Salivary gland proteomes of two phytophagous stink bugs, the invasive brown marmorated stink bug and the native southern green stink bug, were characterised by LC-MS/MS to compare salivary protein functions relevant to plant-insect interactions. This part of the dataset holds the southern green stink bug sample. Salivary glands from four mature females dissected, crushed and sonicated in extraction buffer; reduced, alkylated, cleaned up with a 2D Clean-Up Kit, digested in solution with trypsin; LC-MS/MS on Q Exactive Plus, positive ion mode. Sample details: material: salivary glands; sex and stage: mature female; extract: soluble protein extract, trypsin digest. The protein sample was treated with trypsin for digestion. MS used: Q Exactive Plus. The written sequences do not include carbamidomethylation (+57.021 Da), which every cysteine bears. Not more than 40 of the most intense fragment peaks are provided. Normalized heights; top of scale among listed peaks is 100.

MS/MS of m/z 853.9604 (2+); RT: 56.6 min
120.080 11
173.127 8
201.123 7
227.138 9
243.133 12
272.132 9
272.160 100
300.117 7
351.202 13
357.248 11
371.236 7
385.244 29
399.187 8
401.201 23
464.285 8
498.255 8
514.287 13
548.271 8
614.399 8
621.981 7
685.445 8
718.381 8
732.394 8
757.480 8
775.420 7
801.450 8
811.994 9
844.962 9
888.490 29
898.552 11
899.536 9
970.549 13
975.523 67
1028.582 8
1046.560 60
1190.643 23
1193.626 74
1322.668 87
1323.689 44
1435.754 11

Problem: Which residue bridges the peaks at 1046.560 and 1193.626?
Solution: With a residue mass of 147.068, phenylalanine (F) matches the gap of 147.066.

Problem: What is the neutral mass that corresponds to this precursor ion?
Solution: Applying (m/z − 1.00728) × 2 yields 1705.906 Da.

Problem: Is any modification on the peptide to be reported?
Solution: No, there is none to report.

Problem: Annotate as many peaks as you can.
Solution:
351.202 → y3
464.285 → y4
888.490 → y8
975.523 → y9
1046.560 → y10
1193.626 → y11
1322.668 → y12
1435.754 → y13
718.381 → y13++
272.160 → b3
385.244 → b4
514.287 → b5
732.394 → b7
357.248 → a4
173.127 → internal SL-CO
201.123 → internal SL
243.133 → internal IE
120.080 → imm F

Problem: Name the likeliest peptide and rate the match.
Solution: TGLIEFASSLSHLGFK
Estimated confidence: near certain

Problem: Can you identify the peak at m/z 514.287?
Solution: The ion observed at m/z 514.287 is b5. It represents the first 5 residues (TGLIE), charge 1+.